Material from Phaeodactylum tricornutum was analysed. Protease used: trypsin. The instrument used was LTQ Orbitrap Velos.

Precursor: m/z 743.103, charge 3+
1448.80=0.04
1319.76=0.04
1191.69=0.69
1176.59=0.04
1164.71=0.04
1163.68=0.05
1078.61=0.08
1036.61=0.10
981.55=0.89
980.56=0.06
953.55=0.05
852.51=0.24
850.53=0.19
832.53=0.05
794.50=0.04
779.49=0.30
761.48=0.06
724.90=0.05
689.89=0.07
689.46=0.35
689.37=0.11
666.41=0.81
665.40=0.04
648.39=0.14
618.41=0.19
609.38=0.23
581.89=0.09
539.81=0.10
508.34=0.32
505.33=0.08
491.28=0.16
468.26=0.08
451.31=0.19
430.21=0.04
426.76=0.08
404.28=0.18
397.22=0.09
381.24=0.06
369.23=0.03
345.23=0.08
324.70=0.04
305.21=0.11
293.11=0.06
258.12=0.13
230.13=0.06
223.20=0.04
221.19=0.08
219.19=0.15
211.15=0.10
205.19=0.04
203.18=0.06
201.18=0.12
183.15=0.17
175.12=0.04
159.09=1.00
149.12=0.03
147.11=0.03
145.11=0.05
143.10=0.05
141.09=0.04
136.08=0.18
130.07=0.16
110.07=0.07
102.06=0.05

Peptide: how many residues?
Peptide length = 15 residues.

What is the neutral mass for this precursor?
That works out to 2226.287 Da: (m/z − 1.00728) × 3.

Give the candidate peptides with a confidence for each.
{"[iTRAQ8plex]-VTIAYEPIWAIGTGK[iTRAQ8plex]": 0.99}

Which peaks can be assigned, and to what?
102.06  immonium E
136.08  immonium Y
159.09  immonium W
183.15  int. PI-28
211.15  int. PI
230.13  int. WA-28
258.12  int. WA
293.11  int. YE
305.21  intact tag
324.70  y4-18(2+)
381.24  y5-18(2+)
397.22  int. PIW
404.28  b1
451.31  y1
468.26  int. PIWA
505.33  b2
508.34  y2
609.38  y3
618.41  b3
648.39  y4-18
666.41  y4
689.46  b4
761.48  y5-18
779.49  y5
832.53  y6-18
850.53  y6
852.51  b5
953.55  a6
981.55  b6
1036.61  y7
1078.61  b7
1191.69  b8
1448.80  b10